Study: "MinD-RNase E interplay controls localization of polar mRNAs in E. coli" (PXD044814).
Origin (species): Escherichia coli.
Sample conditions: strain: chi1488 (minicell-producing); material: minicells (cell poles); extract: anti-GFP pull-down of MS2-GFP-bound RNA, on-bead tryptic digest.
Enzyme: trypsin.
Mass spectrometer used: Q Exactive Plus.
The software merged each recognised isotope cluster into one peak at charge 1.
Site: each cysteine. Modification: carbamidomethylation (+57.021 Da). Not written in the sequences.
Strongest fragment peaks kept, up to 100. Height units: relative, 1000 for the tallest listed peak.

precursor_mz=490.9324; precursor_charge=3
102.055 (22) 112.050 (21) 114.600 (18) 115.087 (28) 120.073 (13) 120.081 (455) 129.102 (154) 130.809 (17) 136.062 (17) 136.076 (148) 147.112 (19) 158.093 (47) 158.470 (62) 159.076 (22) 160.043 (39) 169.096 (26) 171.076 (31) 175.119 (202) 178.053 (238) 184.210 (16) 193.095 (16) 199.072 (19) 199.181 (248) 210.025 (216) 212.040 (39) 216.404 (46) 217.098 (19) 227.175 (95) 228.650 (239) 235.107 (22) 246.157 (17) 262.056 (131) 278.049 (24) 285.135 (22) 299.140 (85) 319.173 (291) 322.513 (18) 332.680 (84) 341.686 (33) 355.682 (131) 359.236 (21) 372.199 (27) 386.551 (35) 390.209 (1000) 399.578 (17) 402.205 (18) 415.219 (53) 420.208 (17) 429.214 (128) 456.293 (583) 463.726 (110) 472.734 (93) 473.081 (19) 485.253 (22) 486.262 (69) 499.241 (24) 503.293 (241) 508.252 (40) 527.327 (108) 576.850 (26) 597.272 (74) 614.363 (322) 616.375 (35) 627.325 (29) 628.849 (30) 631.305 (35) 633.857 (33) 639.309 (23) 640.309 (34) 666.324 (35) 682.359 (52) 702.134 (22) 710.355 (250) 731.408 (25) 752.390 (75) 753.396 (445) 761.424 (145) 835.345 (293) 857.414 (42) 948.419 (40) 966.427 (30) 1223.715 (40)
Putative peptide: SHRDTLFSAPIAR
Chance of being right: 0.99
Modifications: none; Formula: C64H103N21O19; Calculated mass: 1469.7739 Da; Matched intensity: 39%; Cleavages seen: 8 of 12; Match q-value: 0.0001; Protein match: Carboxy-S-adenosyl-L-methionine synthase (cmoA, Q8XCH6); Taxon: Escherichia coli; Neutral mass: 1469.775 Da; Order not shown by the fragments: S1-T5
Assignments: 120.081 [Imm-F]; 158.093 [y1-NH3]; 175.119 [y1]; 228.650 [y4(2+)]; 246.157 [y2]; 299.140 [b5(2+)]; 355.682 [b6(2+)]; 359.236 [y3]; 420.208 [b7-H2O(2+)]; 429.214 [b7(2+)]; 456.293 [y4]; 463.726 [b8-H2O(2+)]; 472.734 [b8(2+)]; 485.253 [precursor-NH3(3+)]; 499.241 [b9-H2O(2+)]; 508.252 [b9(2+)]; 527.327 [y5]; 597.272 [b5]; 614.363 [y6]; 682.359 [a6]; 710.355 [b6]; 761.424 [y7]; 857.414 [b7]